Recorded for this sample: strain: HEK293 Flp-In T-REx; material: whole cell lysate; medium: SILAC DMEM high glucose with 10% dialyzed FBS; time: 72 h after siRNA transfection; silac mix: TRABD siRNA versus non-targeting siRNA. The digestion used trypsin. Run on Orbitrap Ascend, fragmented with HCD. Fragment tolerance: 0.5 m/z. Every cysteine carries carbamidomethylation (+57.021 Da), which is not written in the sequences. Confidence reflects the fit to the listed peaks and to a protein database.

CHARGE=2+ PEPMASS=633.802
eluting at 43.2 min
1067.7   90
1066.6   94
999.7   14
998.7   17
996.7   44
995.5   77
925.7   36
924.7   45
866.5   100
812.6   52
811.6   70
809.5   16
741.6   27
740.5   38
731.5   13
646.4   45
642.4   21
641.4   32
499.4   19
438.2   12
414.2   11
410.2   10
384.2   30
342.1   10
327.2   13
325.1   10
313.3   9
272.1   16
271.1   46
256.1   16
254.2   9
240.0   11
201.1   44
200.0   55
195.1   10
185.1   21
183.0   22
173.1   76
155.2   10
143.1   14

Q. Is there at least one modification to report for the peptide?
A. Yes, specifically a heavy SILAC label on R12.

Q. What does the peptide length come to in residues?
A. Its length is 12 residues.

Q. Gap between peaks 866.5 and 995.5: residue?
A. Taking the difference yields 129.0, in agreement with glutamate (E), residue mass 129.0.

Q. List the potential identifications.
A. SLAEGYFDAAGR[Label:13C(6)15N(4)]
Reliability: secure, 99%

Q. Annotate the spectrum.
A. [(173.1, "a2"), (183.0, "b2-H2O"), (185.1, "y1"), (254.2, "b3-H2O"), (313.3, "y3"), (384.2, "y4"), (499.4, "y5"), (646.4, "y6"), (809.5, "y7"), (866.5, "y8"), (995.5, "y9"), (996.7, "y9 isotope"), (1066.6, "y10")]

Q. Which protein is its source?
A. Glutathione S-transferase LANCL1 (LANCL1, O43813), residues 16 to 27.